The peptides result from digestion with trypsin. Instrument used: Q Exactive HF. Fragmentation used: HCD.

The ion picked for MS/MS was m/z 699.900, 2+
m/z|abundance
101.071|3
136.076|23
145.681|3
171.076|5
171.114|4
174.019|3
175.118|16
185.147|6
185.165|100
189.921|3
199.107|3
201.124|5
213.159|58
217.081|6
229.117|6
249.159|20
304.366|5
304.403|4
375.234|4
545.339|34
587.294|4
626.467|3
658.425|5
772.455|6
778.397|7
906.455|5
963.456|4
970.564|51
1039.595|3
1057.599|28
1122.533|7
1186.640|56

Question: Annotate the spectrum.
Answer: 185.165: a2, 213.159: b2, 1186.640: y11, 970.564: y9, 545.339: y5, 1057.599: y10, 175.118: y1, 217.081: internal ES, 229.117: internal VE, 201.124: internal IS, 658.425: y6, 375.234: y3, 171.114: internal LG, 199.107: internal PT, 1039.595: y10-18

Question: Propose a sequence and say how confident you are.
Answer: IVESPTNLGISLR, high